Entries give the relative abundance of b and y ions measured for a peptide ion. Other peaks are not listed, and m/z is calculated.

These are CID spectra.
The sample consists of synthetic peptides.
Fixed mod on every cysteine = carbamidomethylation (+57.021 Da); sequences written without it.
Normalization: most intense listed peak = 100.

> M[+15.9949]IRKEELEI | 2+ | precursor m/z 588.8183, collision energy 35
(261.127 6) <b2>
(261.145 6) <y2>
(273.165 1) <b4++>
(337.686 2) <b5++>
(374.229 2) <y3>
(402.208 8) <b6++>
(417.228 7) <b3>
(458.750 27) <b7++>
(458.759 27) <y7++>
(503.271 1) <y4>
(515.301 11) <y8++>
(523.271 100) <b8++>
(545.323 8) <b4>
(632.314 1) <y5>
(674.365 10) <b5>
(760.409 2) <y6>
(803.408 23) <b6>
(916.492 30) <b7>
(916.510 30) <y7>
(1029.594 1) <y8>
(1045.535 3) <b8>

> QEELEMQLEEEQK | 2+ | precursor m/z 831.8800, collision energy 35
(258.108 7) <b2>
(275.171 5) <y2>
(387.151 10) <b3>
(388.195 2) <y6++>
(404.214 13) <y3>
(452.225 1) <y7++>
(500.235 7) <b4>
(517.745 3) <y8++>
(533.257 44) <y4>
(582.266 1) <y9++>
(629.278 18) <b5>
(638.808 6) <y10++>
(662.299 56) <y5>
(703.329 6) <y11++>
(760.318 13) <b6>
(775.383 79) <y6>
(888.377 14) <b7>
(903.442 54) <y7>
(1001.461 14) <b8>
(1034.482 100) <y8>
(1130.503 21) <b9>
(1163.525 61) <y9>
(1259.546 13) <b10>
(1276.609 20) <y10>
(1388.589 8) <b11>
(1405.651 17) <y11>
(1516.647 10) <b12>
(1534.694 1) <y12>

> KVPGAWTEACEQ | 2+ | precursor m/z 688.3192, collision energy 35
(228.171 11) <b2>
(276.119 3) <y2>
(320.184 1) <b6++>
(325.223 1) <b3>
(382.245 1) <b4>
(435.229 1) <b8++>
(436.150 8) <y3>
(453.282 6) <b5>
(470.748 1) <b9++>
(507.187 6) <y4>
(550.763 4) <b10++>
(615.285 39) <b11++>
(636.229 6) <y5>
(639.361 13) <b6>
(737.277 12) <y6>
(740.409 7) <b7>
(869.452 13) <b8>
(923.356 13) <y7>
(940.489 11) <b9>
(994.393 2) <y8>
(1051.415 2) <y9>
(1100.519 14) <b10>
(1148.468 100) <y10>
(1229.562 30) <b11>
(1247.536 1) <y11>

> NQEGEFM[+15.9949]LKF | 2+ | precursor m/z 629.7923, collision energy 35
(243.109 4) <b2>
(294.181 4) <y2>
(351.188 1) <y5++>
(372.151 5) <b3>
(407.265 5) <y3>
(429.173 2) <b4>
(444.220 2) <y7++>
(547.253 100) <b9++>
(554.301 5) <y4>
(558.215 6) <b5>
(572.771 4) <y9++>
(701.369 5) <y5>
(705.284 5) <b6>
(830.412 2) <y6>
(852.319 7) <b7>
(887.433 10) <y7>
(965.403 11) <b8>
(1016.476 9) <y8>
(1093.498 19) <b9>
(1144.534 1) <y9>

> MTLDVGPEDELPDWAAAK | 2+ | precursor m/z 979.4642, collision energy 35
(289.187 1) <y3>
(346.180 1) <b3>
(360.224 3) <y4>
(461.206 6) <b4>
(546.303 4) <y5>
(558.272 1) <y10++>
(560.275 10) <b5>
(617.296 6) <b6>
(661.330 2) <y6>
(671.320 3) <y12++>
(699.830 4) <y13++>
(714.349 1) <b7>
(749.365 6) <y14++>
(758.383 48) <y7>
(806.878 5) <y15++>
(843.392 3) <b8>
(863.420 10) <y16++>
(871.467 14) <y8>
(913.944 2) <y17++>
(958.419 5) <b9>
(1000.510 8) <y9>
(1087.461 6) <b10>
(1115.537 9) <y10>
(1200.545 20) <b11>
(1244.579 1) <y11>
(1297.598 1) <b12>
(1341.632 53) <y12>
(1398.654 100) <y13>
(1412.625 3) <b13>
(1497.722 14) <y14>
(1598.704 5) <b14>
(1612.749 5) <y15>
(1669.741 4) <b15>
(1740.779 5) <b16>
(1811.816 5) <b17>

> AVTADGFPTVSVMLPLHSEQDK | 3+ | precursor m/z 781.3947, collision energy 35
(262.140 1) <y2>
(272.160 2) <b3>
(343.198 2) <b4>
(372.170 1) <y6++>
(390.198 1) <y3>
(458.225 6) <b5>
(477.238 1) <y8++>
(515.246 2) <b6>
(519.241 1) <y4>
(533.780 1) <y9++>
(599.300 1) <y10++>
(606.273 1) <y5>
(662.314 6) <b7>
(692.350 3) <y12++>
(741.885 1) <y13++>
(743.332 1) <y6>
(792.409 1) <y14++>
(840.935 91) <y15++>
(856.416 1) <y7>
(860.415 1) <b9>
(868.956 1) <b17++>
(914.469 20) <y16++>
(942.980 73) <y17++>
(953.469 6) <y8>
(959.483 1) <b10>
(976.993 1) <b19++>
(1000.493 100) <y18++>
(1036.012 40) <y19++>
(1041.022 1) <b20++>
(1046.515 1) <b11>
(1066.553 1) <y9>
(1086.536 81) <y20++>
(1197.593 1) <y10>
(1276.624 1) <b13>
(1296.662 1) <y11>
(1383.694 1) <y12>
(1389.708 1) <b14>
(1599.845 1) <b16>

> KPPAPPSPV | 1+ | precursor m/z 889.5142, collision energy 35
(302.171 1) <y3>
(323.208 1) <b3>
(394.245 5) <b4>
(399.224 3) <y4>
(491.298 2) <b5>
(496.277 100) <y5>
(567.314 4) <y6>
(588.350 1) <b6>
(664.366 11) <y7>
(675.382 12) <b7>
(761.419 80) <y8>
(772.435 10) <b8>

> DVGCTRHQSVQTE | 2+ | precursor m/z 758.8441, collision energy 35
(215.103 1) <b2>
(249.108 2) <y2>
(272.124 1) <b3>
(345.155 1) <b6++>
(377.167 10) <y3>
(413.685 1) <b7++>
(432.155 1) <b4>
(476.235 2) <y4>
(477.714 10) <b8++>
(492.746 1) <y8++>
(533.202 1) <b5>
(543.270 1) <y9++>
(563.267 5) <y5>
(570.764 17) <b10++>
(623.286 3) <y10++>
(634.794 100) <b11++>
(651.796 21) <y11++>
(685.318 47) <b12++>
(689.304 17) <b6>
(691.326 6) <y6>
(701.331 98) <y12++>
(826.362 32) <b7>
(828.385 12) <y7>
(954.421 48) <b8>
(984.486 6) <y8>
(1041.453 15) <b9>
(1085.533 7) <y9>
(1140.521 64) <b10>
(1245.564 1) <y10>
(1268.580 4) <b11>
(1302.586 3) <y11>
(1369.628 1) <b12>

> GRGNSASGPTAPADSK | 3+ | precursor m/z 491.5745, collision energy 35
(214.130 1) <b2>
(234.145 22) <y2>
(236.617 1) <b5++>
(259.134 6) <y5++>
(271.151 1) <b3>
(272.135 8) <b6++>
(294.653 1) <y6++>
(315.651 3) <b7++>
(344.162 17) <b8++>
(345.177 1) <y7++>
(349.172 1) <y3>
(385.194 20) <b4>
(392.688 3) <b9++>
(393.703 100) <y8++>
(420.209 2) <y4>
(422.214 39) <y9++>
(443.212 13) <b10++>
(465.730 44) <y10++>
(472.226 2) <b5>
(478.731 52) <b11++>
(501.249 1) <y11++>
(517.262 64) <y5>
(527.257 2) <b12++>
(543.263 34) <b6>
(588.299 16) <y6>
(620.289 17) <b14++>
(630.295 35) <b7>
(630.297 35) <y14++>
(663.805 2) <b15++>
(687.317 50) <b8>
(689.346 8) <y7>
(786.399 30) <y8>
(843.421 5) <y9>
(885.417 1) <b10>
(930.453 9) <y10>
(956.454 3) <b11>
(1001.490 1) <y11>

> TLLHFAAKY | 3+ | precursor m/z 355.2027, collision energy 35
(182.081 2) <y1>
(191.110 1) <y3++>
(215.139 12) <b2>
(233.145 1) <b4++>
(300.163 2) <y5++>
(306.679 1) <b5++>
(310.176 1) <y2>
(328.223 1) <b3>
(342.197 1) <b6++>
(368.692 2) <y6++>
(381.213 1) <y3>
(425.235 100) <y7++>
(441.763 1) <b8++>
(452.250 1) <y4>
(465.282 1) <b4>
(481.777 9) <y8++>
(599.319 2) <y5>
(612.350 1) <b5>
(683.388 1) <b6>
(736.378 1) <y6>
(754.425 1) <b7>

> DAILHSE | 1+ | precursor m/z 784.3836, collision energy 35
(235.092 1) <y2>
(300.155 6) <b3>
(372.151 51) <y3>
(413.239 6) <b4>
(485.235 26) <y4>
(550.298 100) <b5>
(598.320 13) <y5>
(637.330 92) <b6>
(669.357 73) <y6>

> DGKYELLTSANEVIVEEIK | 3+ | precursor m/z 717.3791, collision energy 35
(260.197 10) <y2>
(297.132 3) <b5++>
(301.151 3) <b3>
(309.179 1) <y5++>
(389.239 16) <y3>
(410.216 3) <b7++>
(415.255 4) <y7++>
(460.740 13) <b8++>
(464.214 3) <b4>
(504.256 3) <b9++>
(518.282 54) <y4>
(536.798 10) <y9++>
(539.774 9) <b10++>
(572.316 9) <y10++>
(593.257 13) <b5>
(596.796 8) <b11++>
(615.832 17) <y11++>
(617.350 64) <y5>
(661.317 81) <b12++>
(666.356 31) <y12++>
(706.341 62) <b6>
(710.851 5) <b13++>
(730.435 100) <y6>
(767.393 45) <b14++>
(779.440 15) <y14++>
(816.928 37) <b15++>
(819.425 47) <b7>
(829.503 76) <y7>
(881.449 36) <b16++>
(920.472 23) <b8>
(925.493 8) <y16++>
(945.970 34) <b17++>
(958.546 19) <y8>
(989.541 7) <y17++>
(1002.512 59) <b18++>
(1007.504 7) <b9>
(1072.589 33) <y9>
(1078.542 10) <b10>
(1143.626 7) <y10>
(1192.584 5) <b11>
(1230.658 6) <y11>
(1321.627 3) <b12>
(1331.705 5) <y12>
(1420.695 2) <b13>
(1444.789 1) <y13>
(1632.848 1) <b15>